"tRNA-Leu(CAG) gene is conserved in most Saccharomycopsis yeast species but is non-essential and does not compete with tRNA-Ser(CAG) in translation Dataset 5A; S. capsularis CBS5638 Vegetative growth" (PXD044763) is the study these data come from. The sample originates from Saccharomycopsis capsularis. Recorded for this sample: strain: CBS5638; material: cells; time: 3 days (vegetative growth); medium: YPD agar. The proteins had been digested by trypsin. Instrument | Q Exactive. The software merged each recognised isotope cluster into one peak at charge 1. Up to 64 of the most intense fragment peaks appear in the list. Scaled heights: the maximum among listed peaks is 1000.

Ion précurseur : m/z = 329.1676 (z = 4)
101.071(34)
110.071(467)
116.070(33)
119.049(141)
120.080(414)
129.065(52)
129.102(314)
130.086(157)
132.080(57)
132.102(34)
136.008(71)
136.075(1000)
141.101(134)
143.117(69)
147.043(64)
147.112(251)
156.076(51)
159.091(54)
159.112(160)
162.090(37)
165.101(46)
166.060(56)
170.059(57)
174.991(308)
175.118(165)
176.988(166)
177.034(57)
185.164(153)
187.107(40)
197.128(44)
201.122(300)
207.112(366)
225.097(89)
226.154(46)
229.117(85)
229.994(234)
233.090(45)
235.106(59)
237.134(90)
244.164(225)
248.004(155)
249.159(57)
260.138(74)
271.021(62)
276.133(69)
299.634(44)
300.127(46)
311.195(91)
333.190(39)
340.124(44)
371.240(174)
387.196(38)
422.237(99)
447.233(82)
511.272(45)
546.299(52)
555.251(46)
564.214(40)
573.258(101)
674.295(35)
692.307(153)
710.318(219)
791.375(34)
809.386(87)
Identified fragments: 147.112 y1 +K | 573.258 y5 | 710.318 y6 +H | 809.386 y7 +V | 129.102 y1-H2O | 130.086 y1-NH3 | 235.106 y4-NH3++ | 555.251 y5-H2O | 692.307 y6-H2O | 791.375 y7-H2O | 249.159 a2 | 340.124 int(HSD) | 110.071 imm H | 136.075 imm Y
Call: LYDIVHSDSHK [0.90]
Elemental formula: C58H88N16O19; Monoisotopic mass: 1312.6412 Da; Bond coverage: 4 of 10; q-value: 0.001; Protein: Cyclin-dependent kinase 1 (DASC09_031470, A0AAV5QMH8); Location: 70-80; Observed mass: 1312.641 Da